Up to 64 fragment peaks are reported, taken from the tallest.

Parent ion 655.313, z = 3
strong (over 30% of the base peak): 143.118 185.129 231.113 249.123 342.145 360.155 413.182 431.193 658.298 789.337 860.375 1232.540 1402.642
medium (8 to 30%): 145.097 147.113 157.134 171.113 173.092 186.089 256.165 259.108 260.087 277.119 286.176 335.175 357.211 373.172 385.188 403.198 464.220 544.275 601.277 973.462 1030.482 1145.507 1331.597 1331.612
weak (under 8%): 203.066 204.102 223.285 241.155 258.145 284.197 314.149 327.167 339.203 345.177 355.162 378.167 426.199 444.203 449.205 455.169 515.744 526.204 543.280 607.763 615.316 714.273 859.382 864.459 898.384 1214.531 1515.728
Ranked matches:
1. EFTAIAVSDGIAMGHEGMK | high
Share of listed intensity explained: 79%
Bonds covered: 16 of 18
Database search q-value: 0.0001
Species: Nitrososphaera viennensis
Measured neutral mass: 1962.917 Da
Order taken from the database: E1-F2, G17-M18
Ions assigned:
| m/z | ion |
|---|---|
| 143.12 | int. AV-CO |
| 145.10 | int. TA-CO |
| 147.11 | y1+ |
| 157.13 | int. AI-CO |
| 171.11 | int. AV |
| 173.09 | int. TA |
| 185.13 | int. AI |
| 203.07 | int. SD |
| 249.12 | a2+ |
| 256.17 | int. AIA |
| 258.15 | int. AVS |
| 259.11 | b2-H2O+ |
| 260.09 | int. SDG |
| 277.12 | b2+ |
| 284.20 | int. IAV |
| 286.18 | int. TAI |
| 335.18 | y3+ |
| 357.21 | int. TAIA |
| 360.16 | b3-H2O+ |
| 373.17 | int. AVSD |
| 378.17 | b3+ |
| 431.19 | b4-H2O+ |
| 449.21 | b4+ |
| 455.17 | int. MGHE |
| 464.22 | y4+ |
| 515.74 | y10++ |
| 544.28 | b5-H2O+ |
| 601.28 | y5+ |
| 607.76 | y12-H2O++ |
| 615.32 | b6-H2O+ |
| 658.30 | y6+ |
| 789.34 | y7+ |
| 860.38 | y8+ |
| 973.46 | y9+ |
| 1030.48 | y10+ |
| 1145.51 | y11+ |
| 1214.53 | y12-H2O+ |
| 1232.54 | y12+ |
| 1331.61 | y13+ |
| 1402.64 | y14+ |
| 1515.73 | y15+ |

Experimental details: Sample species: Nitrososphaera viennensis EN76. Experimental condition: strain: EN76; material: cells; treatment: copper limitation (TETA chelator); time: 13 days; extract: TRIzol protein extract. Digest: trypsin. Which instrument? Q Exactive Plus. The peak lists were processed by MaxQuant, which moves fragments of known charge to their 1+ m/z.